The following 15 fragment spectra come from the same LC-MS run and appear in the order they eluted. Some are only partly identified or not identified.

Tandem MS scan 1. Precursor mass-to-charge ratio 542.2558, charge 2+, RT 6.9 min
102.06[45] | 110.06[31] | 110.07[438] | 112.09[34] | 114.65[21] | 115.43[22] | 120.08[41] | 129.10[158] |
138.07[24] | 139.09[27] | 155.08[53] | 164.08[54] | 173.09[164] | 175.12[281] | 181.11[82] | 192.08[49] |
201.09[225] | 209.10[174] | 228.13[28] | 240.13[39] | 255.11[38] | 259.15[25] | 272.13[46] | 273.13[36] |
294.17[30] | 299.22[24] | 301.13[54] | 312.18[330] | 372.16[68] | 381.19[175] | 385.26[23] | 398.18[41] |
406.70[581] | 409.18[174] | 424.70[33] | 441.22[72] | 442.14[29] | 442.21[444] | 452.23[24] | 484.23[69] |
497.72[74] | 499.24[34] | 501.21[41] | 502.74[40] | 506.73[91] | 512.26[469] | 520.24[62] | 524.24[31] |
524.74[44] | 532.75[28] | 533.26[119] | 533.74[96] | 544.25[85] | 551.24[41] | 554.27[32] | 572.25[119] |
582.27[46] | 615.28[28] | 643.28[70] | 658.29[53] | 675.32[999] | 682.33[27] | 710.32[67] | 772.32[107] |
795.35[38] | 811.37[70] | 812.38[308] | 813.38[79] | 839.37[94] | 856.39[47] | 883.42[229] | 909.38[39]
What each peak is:
y1+ +R: 175.12
y2+ +H: 312.18
y3+ +E: 441.22
y4+ +A: 512.26
y5+ +Y: 675.32
y6+ +H: 812.38
y6++: 406.70
y7+ +A: 883.42
y7++: 442.21
y8++ +E: 506.73
b2+ +AE: 201.09
b3+ +A: 272.13
b4+ +H: 409.18
b5+ +Y: 572.25
b6+ +A: 643.28
b7+ +E: 772.32
y2-H2O+: 294.17
y5-NH3+: 658.29
y6-NH3+: 795.35
y6-NH3++: 398.18
y8-H2O++: 497.72
a2+: 173.09
a4+: 381.19
precursor-NH3++: 533.74
internal-AH-CO: 181.11
internal-AH: 209.10
internal-HY-CO: 273.13
internal-HY: 301.13
internal-EAHY: 501.21
immonium E: 102.06
immonium H: 110.07
immonium R-NH3: 112.09
Candidate: AEAHYAEHR 99%
Chemical formula: C46H66N16O15
Calculated monoisotopic mass: 1082.4894 Da
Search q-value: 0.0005

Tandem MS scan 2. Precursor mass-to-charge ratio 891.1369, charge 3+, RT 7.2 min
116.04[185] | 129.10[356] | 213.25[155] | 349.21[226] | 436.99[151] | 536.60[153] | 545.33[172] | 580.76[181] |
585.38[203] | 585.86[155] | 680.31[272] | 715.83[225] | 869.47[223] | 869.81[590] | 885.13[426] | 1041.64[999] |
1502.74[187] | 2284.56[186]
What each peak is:
y3+ +TTK: 349.21
y5+ +PV: 545.33
y10+: 1041.64
y11++ +K: 585.38
b13++: 680.31
b14++ +A: 715.83
y1-H2O+: 129.10
precursor-CH4SO+++: 869.47
precursor-NH3+++: 885.13
precursor-CH4SO+++ M+1: 869.81
Candidate: QRGM(ox)APQGTDTAEAAKPVTAKPVTTK as its M+1 isotope 55%; or anything else 45%

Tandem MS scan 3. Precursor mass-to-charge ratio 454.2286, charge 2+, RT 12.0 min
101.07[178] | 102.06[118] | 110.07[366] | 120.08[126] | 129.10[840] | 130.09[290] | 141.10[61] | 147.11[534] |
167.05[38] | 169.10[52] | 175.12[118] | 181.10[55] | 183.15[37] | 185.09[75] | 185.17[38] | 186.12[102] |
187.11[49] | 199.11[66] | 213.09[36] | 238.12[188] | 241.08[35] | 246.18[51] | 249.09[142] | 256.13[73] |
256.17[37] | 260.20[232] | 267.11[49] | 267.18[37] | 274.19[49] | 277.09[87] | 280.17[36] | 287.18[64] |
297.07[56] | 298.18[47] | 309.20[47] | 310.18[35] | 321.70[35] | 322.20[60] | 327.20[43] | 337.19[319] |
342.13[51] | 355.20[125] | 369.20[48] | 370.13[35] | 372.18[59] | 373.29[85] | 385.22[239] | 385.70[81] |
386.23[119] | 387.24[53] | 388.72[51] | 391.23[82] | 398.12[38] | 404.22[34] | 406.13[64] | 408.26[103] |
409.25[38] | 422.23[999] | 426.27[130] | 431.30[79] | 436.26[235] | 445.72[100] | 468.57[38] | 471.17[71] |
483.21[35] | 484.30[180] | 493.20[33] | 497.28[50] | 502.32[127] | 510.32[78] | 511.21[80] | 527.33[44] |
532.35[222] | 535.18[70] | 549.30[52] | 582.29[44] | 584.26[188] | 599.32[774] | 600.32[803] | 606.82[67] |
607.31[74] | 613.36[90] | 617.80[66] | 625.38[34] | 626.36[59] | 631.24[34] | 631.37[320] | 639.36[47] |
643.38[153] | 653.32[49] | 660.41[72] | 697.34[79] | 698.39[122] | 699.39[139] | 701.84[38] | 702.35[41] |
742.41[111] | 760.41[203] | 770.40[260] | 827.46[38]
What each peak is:
y1+ +K: 147.11
y2+ +L: 260.20
y3+ +L: 373.29
y4+ +E: 502.32
y5+ +E: 631.37
y6+ +E: 760.41
b2+ +M(ox)E: 277.09
b3+ +E: 406.13
b4+ +E: 535.18
y1-H2O+: 129.10
y1-NH3+: 130.09
y5-H2O+: 613.36
y6-H2O+: 742.41
b2-CH4SO+: 213.09
b3-CH4SO+: 342.13
b4-CH4SO+: 471.17
b5-CH4SO+: 584.26
b6-CH4SO+: 697.34
a2+: 249.09
precursor-CH4SO++: 422.23
precursor-NH3++: 445.72
immonium E: 102.06
Candidate: M(ox)EEELLK 99%
Chemical formula: C38H66N8O15S
Calculated monoisotopic mass: 906.4368 Da
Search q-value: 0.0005

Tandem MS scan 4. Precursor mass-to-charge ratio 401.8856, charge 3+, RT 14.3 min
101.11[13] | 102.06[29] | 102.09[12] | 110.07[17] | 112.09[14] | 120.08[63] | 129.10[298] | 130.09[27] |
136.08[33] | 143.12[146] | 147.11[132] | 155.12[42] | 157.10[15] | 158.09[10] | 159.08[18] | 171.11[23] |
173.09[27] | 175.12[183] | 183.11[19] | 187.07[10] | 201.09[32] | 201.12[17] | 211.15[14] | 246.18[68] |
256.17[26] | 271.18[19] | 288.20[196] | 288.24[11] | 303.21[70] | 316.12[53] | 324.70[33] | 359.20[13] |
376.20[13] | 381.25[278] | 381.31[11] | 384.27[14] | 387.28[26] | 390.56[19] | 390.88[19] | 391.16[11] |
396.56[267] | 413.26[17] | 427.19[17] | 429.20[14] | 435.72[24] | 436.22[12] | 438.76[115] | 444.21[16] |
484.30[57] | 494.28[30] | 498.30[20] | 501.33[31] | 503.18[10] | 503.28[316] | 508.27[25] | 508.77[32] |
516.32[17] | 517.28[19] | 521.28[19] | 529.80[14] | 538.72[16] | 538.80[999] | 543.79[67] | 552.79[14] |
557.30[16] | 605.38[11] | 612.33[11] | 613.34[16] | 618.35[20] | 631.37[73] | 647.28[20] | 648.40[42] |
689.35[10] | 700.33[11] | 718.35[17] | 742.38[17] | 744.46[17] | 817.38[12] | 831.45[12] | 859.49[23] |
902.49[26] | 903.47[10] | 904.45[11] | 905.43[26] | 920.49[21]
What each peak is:
y1+ +R: 175.12
y2+ +I: 288.20
y3+ +V: 387.28
y4+ +E: 516.32
y5+ +N(-nh3): 613.34
y6+ +E: 742.38
y7+ +Y: 905.43
y8++ +K: 517.28
b2+ +GI: 171.11
b7+: 817.38
y1-NH3+: 158.09
y2-NH3+: 271.18
y4-H2O+: 498.30
y7-H2O++: 444.21
y8-H2O++: 508.27
a2+: 143.12
immonium K: 101.11
immonium E: 102.06
immonium R-NH3: 112.09
immonium Y: 136.08
Candidate: GIKYEN(-nh3)EVIR 75%; or anything else 25%

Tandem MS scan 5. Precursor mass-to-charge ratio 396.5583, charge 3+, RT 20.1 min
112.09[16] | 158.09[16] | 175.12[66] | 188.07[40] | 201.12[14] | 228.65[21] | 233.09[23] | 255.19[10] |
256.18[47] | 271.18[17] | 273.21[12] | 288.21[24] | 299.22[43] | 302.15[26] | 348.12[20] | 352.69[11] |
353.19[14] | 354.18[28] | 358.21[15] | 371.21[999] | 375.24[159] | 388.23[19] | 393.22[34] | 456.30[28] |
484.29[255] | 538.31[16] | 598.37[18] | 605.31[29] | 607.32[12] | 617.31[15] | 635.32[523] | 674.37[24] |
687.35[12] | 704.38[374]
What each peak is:
y1+ +R: 175.12
y2+ +L: 288.21
y3+ +S: 375.24
y5+ +S(-h2o)Y: 607.32
y6+ +P: 704.38
y6++: 352.69
b2+ +RV: 256.18
b3+ +D: 371.21
b4+ +I: 484.29
y1-NH3+: 158.09
y2-NH3+: 271.18
y3-NH3+: 358.21
y6-NH3+: 687.35
b3-H2O+: 353.19
b3-NH3+: 354.18
a4+: 456.30
internal-SL: 201.12
internal-S(-h2o)Y: 233.09
immonium R-NH3: 112.09
Candidate: RVDIPS(-h2o)YSLR 90%
Chemical formula: C53H86N16O15
Calculated monoisotopic mass: 1186.6459 Da
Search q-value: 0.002

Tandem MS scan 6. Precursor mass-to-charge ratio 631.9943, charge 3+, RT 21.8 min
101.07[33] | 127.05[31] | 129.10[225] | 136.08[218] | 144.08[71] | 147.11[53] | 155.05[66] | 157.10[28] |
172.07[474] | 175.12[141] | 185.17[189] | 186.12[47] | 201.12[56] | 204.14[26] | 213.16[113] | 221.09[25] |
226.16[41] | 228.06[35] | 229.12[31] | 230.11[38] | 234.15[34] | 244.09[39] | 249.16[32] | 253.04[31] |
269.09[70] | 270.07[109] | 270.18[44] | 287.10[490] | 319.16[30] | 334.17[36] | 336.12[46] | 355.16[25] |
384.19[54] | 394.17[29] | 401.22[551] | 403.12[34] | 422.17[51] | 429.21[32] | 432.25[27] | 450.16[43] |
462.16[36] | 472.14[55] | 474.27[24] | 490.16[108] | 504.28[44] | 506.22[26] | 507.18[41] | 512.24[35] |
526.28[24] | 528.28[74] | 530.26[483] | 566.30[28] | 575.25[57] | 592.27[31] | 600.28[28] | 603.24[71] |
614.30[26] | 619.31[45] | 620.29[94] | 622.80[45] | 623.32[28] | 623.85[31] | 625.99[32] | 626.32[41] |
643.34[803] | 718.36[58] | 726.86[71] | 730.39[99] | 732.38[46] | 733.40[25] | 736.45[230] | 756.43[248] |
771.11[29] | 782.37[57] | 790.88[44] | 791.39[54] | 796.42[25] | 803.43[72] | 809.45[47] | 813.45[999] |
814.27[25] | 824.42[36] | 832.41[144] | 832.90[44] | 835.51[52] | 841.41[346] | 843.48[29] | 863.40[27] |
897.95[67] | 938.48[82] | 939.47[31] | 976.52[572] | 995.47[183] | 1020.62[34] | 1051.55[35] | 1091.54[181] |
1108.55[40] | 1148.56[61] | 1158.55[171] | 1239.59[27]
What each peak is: no ion series assigned
Candidate: none found

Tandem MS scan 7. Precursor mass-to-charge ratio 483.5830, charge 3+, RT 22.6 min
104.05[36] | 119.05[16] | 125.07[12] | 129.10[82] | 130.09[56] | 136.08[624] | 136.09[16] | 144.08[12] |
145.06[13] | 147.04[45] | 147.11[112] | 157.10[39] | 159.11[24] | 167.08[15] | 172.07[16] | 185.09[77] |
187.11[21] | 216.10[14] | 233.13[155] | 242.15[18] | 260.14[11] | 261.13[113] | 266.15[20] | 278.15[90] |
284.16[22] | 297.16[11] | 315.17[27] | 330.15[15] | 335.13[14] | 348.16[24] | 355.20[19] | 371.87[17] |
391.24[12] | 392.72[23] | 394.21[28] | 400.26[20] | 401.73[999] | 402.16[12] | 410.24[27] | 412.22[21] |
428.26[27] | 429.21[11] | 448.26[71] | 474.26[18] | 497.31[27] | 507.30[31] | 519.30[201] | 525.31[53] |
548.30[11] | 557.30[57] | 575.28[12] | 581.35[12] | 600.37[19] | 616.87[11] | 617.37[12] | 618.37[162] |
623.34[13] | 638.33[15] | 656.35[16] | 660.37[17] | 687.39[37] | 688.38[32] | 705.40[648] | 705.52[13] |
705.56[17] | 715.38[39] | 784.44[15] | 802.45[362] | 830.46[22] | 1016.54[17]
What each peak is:
y1+ +K: 147.11
y5+: 600.37
y7+ +ET: 830.46
y8+ +W: 1016.54
y9++ +P: 557.30
y9+++: 371.87
b2+ +NG: 172.07
b3+ +Y: 335.13
y1-H2O+: 129.10
y1-NH3+: 130.09
y9-H2O++: 548.30
a2+: 144.08
immonium Y: 136.08
Candidate: NGYPWETPKLDK as its M+1 isotope 85%; or anything else 15%
Chemical formula: C67H98N16O20
Calculated monoisotopic mass: 1446.7143 Da
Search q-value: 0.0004

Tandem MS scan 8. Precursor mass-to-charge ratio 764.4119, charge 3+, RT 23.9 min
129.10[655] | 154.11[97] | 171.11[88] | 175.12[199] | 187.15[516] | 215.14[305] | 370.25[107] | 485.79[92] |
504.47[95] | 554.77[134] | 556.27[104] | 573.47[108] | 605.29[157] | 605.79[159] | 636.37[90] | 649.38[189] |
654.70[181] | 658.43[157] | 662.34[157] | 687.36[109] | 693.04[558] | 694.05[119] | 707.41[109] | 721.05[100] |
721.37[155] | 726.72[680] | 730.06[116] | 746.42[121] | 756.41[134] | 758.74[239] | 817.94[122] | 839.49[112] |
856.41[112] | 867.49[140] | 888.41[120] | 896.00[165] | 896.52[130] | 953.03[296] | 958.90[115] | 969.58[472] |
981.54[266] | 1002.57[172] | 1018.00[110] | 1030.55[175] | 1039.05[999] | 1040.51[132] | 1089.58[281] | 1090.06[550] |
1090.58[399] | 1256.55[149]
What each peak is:
y1+ +R: 175.12
y5+: 658.43
y8+ +PVD: 969.58
y15++: 867.49
y16++ +G: 896.00
y17++ +N: 953.03
y18++ +G: 981.54
y19++ +N(deam): 1039.05
y19+++: 693.04
y20++ +T: 1089.58
y20+++: 726.72
b2+ +IT: 215.14
y19-NH3++: 1030.55
a2+: 187.15
precursor-NH3+++: 758.74
Candidate: ITN(deam)GNGGSHVRIDPVDILKER 90%
Chemical formula: C97H163N31O33
Calculated monoisotopic mass: 2290.2030 Da

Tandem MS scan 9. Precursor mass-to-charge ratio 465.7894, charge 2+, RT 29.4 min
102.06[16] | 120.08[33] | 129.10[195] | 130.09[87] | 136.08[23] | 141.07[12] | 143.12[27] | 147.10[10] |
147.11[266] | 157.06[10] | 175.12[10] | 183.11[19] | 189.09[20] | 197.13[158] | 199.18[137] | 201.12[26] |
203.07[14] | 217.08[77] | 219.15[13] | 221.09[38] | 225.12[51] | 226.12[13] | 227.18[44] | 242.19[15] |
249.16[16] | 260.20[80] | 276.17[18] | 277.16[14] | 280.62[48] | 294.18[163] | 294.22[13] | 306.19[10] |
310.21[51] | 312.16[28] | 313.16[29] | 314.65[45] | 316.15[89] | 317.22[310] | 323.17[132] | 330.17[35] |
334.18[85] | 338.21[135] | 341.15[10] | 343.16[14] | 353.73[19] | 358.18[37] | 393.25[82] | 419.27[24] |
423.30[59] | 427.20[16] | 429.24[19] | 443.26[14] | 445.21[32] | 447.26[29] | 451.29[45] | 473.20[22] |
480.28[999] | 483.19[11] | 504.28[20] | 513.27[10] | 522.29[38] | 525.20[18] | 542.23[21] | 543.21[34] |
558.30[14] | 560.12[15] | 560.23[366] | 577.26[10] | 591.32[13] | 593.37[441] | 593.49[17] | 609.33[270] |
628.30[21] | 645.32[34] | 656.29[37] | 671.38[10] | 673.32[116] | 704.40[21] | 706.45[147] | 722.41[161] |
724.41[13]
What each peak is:
y1+ +K: 147.11
y2+ +L: 260.20
y3+ +G: 317.22
y4+ +Y: 480.28
y5+ +I: 593.37
y6+ +L: 706.45
y6++: 353.73
b2+ +(pyro)-EL: 225.12
b3+ +L: 338.21
b4+ +I: 451.29
b6+ +YG: 671.38
y1-H2O+: 129.10
y1-NH3+: 130.09
y2-H2O+: 242.19
a2+: 197.13
a3+: 310.21
a4+: 423.30
internal-LL-CO: 199.18
internal-YG: 221.09
internal-LL: 227.18
internal-IY-CO: 249.16
internal-IY: 277.16
internal-IYG: 334.18
internal-LIYG: 447.26
immonium E: 102.06
immonium Y: 136.08
Candidate: (pyro)-ELLIYGLK 75%; or anything else 25%

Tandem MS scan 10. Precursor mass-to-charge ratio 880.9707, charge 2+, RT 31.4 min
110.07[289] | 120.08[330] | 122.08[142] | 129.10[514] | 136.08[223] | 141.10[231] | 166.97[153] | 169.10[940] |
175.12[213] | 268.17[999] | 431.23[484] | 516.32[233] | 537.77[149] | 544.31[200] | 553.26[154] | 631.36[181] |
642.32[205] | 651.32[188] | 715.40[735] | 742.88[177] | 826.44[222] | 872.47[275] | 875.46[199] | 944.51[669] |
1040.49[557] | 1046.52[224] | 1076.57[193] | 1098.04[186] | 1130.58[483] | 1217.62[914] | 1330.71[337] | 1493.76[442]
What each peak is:
y6+: 715.40
y8+ +TQ: 944.51
y9+ +W: 1130.58
y10+ +S: 1217.62
y11+ +L: 1330.71
y12+ +Y: 1493.76
b2+ +PA: 169.10
b3+ +V: 268.17
b4+ +Y: 431.23
b5+ +L: 544.31
b6+ +S: 631.36
b9+ +WTQ: 1046.52
y1-H2O+: 129.10
y7-NH3+: 826.44
a2+: 141.10
a5+: 516.32
immonium Y: 136.08
Candidate: PAVYLSWTQPEDVKK 99%
Chemical formula: C82H125N19O24
Calculated monoisotopic mass: 1759.9145 Da
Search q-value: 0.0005

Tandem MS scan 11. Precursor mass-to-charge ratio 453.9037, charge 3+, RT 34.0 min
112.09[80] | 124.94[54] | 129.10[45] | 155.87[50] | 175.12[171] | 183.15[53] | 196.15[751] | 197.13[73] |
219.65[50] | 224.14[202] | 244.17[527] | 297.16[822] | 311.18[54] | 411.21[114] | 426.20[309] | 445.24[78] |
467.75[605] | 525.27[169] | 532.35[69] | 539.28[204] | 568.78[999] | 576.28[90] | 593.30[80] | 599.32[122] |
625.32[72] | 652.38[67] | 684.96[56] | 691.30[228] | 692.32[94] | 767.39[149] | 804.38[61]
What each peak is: no ion series assigned
Candidate: not identified

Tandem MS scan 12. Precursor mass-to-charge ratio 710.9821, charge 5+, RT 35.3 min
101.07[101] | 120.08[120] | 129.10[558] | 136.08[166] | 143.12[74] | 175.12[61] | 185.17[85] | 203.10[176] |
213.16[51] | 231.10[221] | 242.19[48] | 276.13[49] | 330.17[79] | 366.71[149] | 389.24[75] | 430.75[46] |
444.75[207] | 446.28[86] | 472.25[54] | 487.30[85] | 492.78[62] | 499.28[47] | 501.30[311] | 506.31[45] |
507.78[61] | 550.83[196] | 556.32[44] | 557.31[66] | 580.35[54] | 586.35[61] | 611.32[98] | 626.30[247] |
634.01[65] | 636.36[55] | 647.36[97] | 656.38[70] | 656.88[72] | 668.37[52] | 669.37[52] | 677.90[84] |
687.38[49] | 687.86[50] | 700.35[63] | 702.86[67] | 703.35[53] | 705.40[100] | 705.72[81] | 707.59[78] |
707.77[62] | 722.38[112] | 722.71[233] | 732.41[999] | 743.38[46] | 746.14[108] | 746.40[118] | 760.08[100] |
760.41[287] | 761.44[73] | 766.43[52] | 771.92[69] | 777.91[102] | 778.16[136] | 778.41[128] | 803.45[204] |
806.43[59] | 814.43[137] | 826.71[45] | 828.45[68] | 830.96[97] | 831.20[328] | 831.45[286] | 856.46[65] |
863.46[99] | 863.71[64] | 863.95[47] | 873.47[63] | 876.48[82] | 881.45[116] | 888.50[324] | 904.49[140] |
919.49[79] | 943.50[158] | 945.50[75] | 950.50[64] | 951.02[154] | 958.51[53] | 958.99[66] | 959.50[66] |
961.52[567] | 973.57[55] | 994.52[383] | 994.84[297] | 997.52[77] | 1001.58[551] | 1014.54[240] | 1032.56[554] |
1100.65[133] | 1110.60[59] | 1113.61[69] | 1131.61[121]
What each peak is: no ion series assigned
Candidate: unassigned

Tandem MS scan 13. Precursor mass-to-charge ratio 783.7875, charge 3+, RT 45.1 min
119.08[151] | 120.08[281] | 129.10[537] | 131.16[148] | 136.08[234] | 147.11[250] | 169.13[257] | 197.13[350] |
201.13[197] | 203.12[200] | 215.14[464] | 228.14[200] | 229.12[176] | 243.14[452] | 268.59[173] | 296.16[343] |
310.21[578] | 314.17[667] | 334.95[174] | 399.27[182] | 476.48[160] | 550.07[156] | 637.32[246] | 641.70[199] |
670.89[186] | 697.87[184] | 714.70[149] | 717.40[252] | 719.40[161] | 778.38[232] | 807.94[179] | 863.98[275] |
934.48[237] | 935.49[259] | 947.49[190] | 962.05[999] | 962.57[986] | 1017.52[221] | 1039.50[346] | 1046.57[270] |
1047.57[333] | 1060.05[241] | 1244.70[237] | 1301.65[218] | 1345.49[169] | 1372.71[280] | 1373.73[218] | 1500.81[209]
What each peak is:
y1+ +K: 147.11
y9+: 1017.52
y12+ +NGL: 1301.65
y13+ +A: 1372.71
y14+ +K: 1500.81
y16++ +IL: 863.98
y18++ +PV: 962.05
b2+ +EL: 243.14
b3+ +A: 314.17
y1-H2O+: 129.10
b3-H2O+: 296.16
a2+: 215.14
internal-LPV: 310.21
Candidate: ELALPVILKANGLDALN(deam)DLVEK 65%; or ELALPVILKAN(deam)GLDALNDLVEK 15%; or anything else 20%

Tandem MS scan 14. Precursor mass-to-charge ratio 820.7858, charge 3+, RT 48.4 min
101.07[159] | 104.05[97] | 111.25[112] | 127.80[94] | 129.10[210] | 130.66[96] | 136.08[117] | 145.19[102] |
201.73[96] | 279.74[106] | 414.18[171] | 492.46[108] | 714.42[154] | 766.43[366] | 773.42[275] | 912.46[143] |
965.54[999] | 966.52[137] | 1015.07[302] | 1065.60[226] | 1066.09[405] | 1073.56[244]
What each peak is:
y7+: 773.42
y11+: 1073.56
y19++: 965.54
y20++ +V: 1015.07
y21++ +T: 1065.60
b4-H2O+: 414.18
immonium Q: 101.07
immonium M: 104.05
Candidate: MAQTVGLIDPLLIGSGVGIEDLAR with a sodium ion in place of a proton (+21.982 Da); the site is not settled 40%; or anything else 60%

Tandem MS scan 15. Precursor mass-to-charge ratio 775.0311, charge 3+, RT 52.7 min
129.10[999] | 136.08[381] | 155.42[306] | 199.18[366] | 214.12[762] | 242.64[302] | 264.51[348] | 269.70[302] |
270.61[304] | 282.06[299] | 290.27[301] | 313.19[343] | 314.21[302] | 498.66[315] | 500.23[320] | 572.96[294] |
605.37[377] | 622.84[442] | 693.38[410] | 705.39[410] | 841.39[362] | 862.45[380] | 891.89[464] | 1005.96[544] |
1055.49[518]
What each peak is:
y8+: 862.45
y16++: 891.89
y18++ +LD: 1005.96
y19++ +V: 1055.49
b2+ +VN: 214.12
b3+ +V: 313.19
immonium Y: 136.08
Candidate: VNVLDTPGYSDFMGEVMSALR with a sodium ion in place of a proton (+21.982 Da) (unlocalised) 35%; or anything else 65%

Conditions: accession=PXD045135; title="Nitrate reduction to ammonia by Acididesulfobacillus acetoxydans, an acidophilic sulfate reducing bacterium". The analysed material came from Acididesulfobacillus acetoxydans. The sample: strain: DSM 29876; material: cells; medium: anoxic basal medium with glycerol and yeast extract; time: mid-exponential phase; treatment: nitrate as electron acceptor (20 mM nitrate). Enzymatic digestion was performed using trypsin. The measurements used Orbitrap Exploris 480 as the mass spectrometer and HCD for fragmentation.